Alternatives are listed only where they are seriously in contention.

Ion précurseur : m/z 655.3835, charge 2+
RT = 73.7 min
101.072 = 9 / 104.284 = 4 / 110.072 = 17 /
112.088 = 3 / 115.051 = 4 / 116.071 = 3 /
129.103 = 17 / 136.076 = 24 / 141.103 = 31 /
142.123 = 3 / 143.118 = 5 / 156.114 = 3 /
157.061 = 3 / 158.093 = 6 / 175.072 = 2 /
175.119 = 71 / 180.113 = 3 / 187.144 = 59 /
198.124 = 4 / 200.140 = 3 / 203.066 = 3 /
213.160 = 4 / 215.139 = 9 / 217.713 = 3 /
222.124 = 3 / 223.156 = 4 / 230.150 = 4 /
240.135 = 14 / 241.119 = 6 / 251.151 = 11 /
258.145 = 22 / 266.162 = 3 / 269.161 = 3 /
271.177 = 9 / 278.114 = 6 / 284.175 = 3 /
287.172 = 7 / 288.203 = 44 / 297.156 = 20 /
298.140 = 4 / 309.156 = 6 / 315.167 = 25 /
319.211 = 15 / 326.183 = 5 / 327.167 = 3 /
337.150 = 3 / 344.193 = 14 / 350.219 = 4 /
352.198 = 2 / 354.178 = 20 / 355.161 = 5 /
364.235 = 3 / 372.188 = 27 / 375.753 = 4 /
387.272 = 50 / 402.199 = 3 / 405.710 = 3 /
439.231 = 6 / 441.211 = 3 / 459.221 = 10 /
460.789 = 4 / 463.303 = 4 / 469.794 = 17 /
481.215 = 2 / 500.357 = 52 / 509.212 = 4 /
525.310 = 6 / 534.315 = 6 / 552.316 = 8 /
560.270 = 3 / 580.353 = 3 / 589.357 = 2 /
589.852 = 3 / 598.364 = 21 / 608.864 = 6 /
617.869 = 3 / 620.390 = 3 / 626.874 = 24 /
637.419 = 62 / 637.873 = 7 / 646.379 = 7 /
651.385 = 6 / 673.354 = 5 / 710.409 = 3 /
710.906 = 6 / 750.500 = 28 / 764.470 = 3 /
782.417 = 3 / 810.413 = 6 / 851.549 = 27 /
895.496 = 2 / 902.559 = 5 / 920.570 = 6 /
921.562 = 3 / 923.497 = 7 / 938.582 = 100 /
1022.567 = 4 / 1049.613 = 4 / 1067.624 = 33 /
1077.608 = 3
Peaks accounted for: 110.072 -> immonium H; 112.088 -> immonium R-NH3; 158.093 -> y1-NH3; 175.119 -> y1; 187.144 -> TL-CO internal; 213.160 -> LV internal; 215.139 -> TL internal; 223.156 -> LH-CO internal; 251.151 -> LH internal; 271.177 -> y2-NH3; 288.203 -> y2; 319.211 -> y5(2+); 344.193 -> a2; 350.219 -> HLV internal; 352.198 -> TLH internal; 354.178 -> b2-H2O; 355.161 -> b2-NH3; 364.235 -> LHL internal; 372.188 -> b2; 375.753 -> y6(2+); 387.272 -> y3; 405.710 -> b6(2+); 439.231 -> STLH internal; 441.211 -> b3-H2O; 459.221 -> b3; 460.789 -> y8-H2O(2+); 463.303 -> LHLV internal; 469.794 -> y8(2+); 500.357 -> y4; 525.310 -> y9-H2O(2+); 534.315 -> y9(2+); 560.270 -> b4; 620.390 -> y5-NH3; 637.419 -> y5; 646.379 -> parent-H2O(2+); 673.354 -> b5; 750.500 -> y6; 782.417 -> a6; 810.413 -> b6; 851.549 -> y7; 895.496 -> a7; 920.570 -> y8-H2O; 921.562 -> y8-NH3; 923.497 -> b7; 938.582 -> y8; 1022.567 -> b8; 1049.613 -> y9-H2O; 1067.624 -> y9
Peptide: K(+114.04)ESTLHLVLR
Chance of being right: 99%
Error: +0.8 ppm | Explained intensity: 68% | Cleavages seen: 9 of 9 | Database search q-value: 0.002 | Residues whose order the peaks leave open: none

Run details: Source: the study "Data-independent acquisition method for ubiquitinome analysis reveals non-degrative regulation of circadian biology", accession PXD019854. The sample material stems from Homo sapiens. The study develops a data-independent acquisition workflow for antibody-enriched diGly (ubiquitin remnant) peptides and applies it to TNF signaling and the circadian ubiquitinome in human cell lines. Recorded for this sample: strain: U2OS; material: cells; treatment: MG132 (proteasome inhibitor); dose: 10 µM; time: 4 h; medium: DMEM with 10% fetal bovine serum; extract: diGly (K-ε-GG) antibody enrichment; fraction: pool P2. The digest was prepared with trypsin. Fragment spectra were generated by HCD and measured on Q Exactive.